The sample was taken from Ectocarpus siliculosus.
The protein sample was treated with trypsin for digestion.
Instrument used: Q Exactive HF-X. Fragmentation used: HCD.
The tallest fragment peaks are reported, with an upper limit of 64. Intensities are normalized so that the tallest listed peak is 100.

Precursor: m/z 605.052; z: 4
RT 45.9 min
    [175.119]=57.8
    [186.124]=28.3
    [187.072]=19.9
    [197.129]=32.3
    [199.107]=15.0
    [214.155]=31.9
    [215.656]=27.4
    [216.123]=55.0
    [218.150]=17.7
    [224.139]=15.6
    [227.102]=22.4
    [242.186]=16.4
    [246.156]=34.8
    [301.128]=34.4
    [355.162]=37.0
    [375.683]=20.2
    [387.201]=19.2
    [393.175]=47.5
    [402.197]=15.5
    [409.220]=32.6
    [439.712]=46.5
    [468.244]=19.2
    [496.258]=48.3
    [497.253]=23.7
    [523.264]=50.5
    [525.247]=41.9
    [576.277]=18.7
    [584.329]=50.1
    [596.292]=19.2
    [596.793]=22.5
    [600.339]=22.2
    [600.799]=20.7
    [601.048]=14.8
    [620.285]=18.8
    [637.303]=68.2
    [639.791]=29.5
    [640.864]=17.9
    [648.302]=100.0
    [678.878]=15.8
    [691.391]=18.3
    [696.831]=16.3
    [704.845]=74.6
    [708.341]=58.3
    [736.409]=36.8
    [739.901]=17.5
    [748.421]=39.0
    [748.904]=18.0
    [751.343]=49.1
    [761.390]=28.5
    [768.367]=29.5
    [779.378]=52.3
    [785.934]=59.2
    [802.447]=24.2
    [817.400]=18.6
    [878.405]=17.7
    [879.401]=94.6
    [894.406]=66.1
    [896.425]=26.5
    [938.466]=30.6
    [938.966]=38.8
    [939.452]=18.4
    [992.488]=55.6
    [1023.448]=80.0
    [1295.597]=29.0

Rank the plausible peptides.
QLYHPEQIISGKEDAANNYAR [confident]

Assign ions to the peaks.
175.119 (y1), 186.124 (int. GK), 187.072 (int. DA), 199.107 (int. PE-28), 214.155 (a2), 224.139 (b2-18), 227.102 (int. PE), 246.156 (y2), 301.128 (int. YH), 355.162 (int. PEQ), 375.683 (b6-18^2+), 387.201 (b3-18), 402.197 (int. SGKE), 409.220 (y3), 439.712 (b7-18^2+), 468.244 (int. PEQI), 496.258 (b8-18^2+), 523.264 (y4), 525.247 (b4-17), 576.277 (y10^2+), 600.799 (precursor-17^4+), 601.048 (precursor-17^4+ isotope), 620.285 (y5-17), 637.303 (y5), 639.791 (y12-17^2+), 648.302 (y12^2+), 704.845 (y13^2+), 708.341 (y6), 751.343 (b6-17), 761.390 (y14^2+), 768.367 (b6), 779.378 (y7), 879.401 (b7-17), 894.406 (y8), 896.425 (b7), 938.466 (y17^2+), 938.966 (b17-18^2+), 939.452 (b17-17^2+), 992.488 (b8-17), 1023.448 (y9), 1295.597 (y12)

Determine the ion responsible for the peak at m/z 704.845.
At m/z 704.845 the ion is y13^2+, which denotes the last 13 residues (ISGKEDAANNYAR), charge 2+.

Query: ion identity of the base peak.
The ion y12^2+ gives the peak at m/z 648.302; it corresponds to the last 12 residues (SGKEDAANNYAR), charge 2+.

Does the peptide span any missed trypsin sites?
1, namely after K12.